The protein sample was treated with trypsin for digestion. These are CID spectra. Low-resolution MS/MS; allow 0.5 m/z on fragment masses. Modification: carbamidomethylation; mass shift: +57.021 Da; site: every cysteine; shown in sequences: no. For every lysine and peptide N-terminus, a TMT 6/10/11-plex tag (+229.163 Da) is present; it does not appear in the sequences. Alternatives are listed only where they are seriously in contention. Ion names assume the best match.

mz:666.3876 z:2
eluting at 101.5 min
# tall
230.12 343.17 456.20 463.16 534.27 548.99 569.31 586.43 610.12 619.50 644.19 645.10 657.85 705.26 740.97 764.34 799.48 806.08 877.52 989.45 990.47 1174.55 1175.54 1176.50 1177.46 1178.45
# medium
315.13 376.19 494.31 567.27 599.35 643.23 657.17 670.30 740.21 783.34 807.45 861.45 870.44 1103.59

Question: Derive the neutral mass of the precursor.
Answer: Subtract 1.00728 from the m/z and multiply the result by 2: 1330.761 Da.

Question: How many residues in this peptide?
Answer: It has 9 residues.

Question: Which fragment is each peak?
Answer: 315.13 a1, 343.17 b1, 548.99 y4, 599.35 b3, 657.17 precursor-H2O++, 670.30 b4, 783.34 b5, 861.45 y7, 989.45 y8

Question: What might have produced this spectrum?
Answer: LQQALTCLR
How sure: almost certain

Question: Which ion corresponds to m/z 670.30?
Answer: The ion b4 accounts for m/z 670.30: the first 4 residues (LQQA), charge 1+.

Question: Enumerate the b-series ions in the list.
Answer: b1, b3, b4 and b5.

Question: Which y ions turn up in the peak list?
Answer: y4, y7 and y8.